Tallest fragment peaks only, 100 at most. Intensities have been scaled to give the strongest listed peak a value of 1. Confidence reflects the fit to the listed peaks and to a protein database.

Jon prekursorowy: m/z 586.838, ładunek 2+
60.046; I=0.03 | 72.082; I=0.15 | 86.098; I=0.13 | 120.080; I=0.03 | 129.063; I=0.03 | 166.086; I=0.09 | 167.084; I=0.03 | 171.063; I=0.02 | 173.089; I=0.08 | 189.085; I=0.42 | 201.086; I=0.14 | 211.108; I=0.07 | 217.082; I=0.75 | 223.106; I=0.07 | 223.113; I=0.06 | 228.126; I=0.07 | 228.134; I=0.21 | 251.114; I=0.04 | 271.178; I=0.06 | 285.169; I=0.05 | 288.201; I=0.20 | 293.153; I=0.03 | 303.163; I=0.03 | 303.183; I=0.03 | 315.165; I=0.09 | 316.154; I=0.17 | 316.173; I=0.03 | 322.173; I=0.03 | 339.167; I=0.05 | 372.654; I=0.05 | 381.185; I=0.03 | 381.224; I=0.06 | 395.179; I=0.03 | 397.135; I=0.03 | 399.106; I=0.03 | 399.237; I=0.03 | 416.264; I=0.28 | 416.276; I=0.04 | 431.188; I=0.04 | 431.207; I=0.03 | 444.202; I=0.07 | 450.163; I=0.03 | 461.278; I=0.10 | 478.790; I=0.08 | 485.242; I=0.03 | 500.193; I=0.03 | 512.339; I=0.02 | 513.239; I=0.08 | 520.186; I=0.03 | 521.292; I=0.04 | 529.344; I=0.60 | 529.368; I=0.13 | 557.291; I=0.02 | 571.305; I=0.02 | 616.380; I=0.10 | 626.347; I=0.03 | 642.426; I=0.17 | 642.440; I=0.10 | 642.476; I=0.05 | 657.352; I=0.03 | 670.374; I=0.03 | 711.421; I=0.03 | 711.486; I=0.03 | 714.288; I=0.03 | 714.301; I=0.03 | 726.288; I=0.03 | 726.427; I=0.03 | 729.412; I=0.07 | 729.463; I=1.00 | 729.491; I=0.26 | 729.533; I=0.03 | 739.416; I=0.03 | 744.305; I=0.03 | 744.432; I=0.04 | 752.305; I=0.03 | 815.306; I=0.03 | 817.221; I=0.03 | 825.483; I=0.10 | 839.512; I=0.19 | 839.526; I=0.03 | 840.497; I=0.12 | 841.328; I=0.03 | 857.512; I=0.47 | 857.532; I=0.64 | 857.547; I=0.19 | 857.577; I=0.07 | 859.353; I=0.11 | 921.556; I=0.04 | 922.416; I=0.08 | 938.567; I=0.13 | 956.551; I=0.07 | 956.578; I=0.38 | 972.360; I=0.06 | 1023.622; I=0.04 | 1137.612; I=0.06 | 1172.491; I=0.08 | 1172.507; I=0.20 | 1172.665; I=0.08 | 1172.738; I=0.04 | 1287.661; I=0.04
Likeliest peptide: SEVQSLLQRL - very high, 99%
Modified residues: none; Molecular formula: C50H89N15O17; Intensity explained: 56%; Source protein: Methionine synthase reductase (MTRR, Q9UBK8); Position in protein: 322-331; Species: Homo sapiens; Neutral mass: 1171.661 Da; Stretches of unproven order: S1-E2
Explained peaks: 729.463 (y6), 217.082 (b2), 529.344 (y4), 857.512 (y7), 189.085 (a2), 956.578 (y8), 416.264 (y3), 228.134 (internal VQ), 288.201 (y2), 839.512 (y7-H2O), 316.154 (b3), 642.426 (y5), 72.082 (V immonium), 938.567 (y8-H2O), 86.098 (L/I immonium), 840.497 (y7-NH3), 315.165 (internal VQS), 513.239 (b5-H2O), 1172.665 (parent), 478.790 (y8++), 444.202 (b4), 271.178 (y2-NH3), 521.292 (b9++), 399.237 (y3-NH3)

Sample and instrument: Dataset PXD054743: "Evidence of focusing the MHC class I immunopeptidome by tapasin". Taxon: Homo sapiens. The study asks whether the peptide-editing chaperone tapasin focuses the MHC class I peptide repertoire toward high-affinity ligands. MHC class I peptides were eluted from 721.220 cells engineered to express tapasin and one of three closely related allomorphs: HLA-B*44:02 (tapasin dependent), HLA-B*44:05 (tapasin independent) or HLA-B*44:05 W147A (tapasin dependent). The peptides of each line were fractionated into pools and analysed by mass spectrometry. Sample details: strain: LCL 721.220; material: B-lymphoblast cell line; genotype: HLA-B*44:05 with tapasin; extract: MHC class I immunoaffinity purified peptides, acid eluted; fraction: 4. Was there a digestion step? No, the peptides were measured without protease treatment. Data were collected on TripleTOF 5600.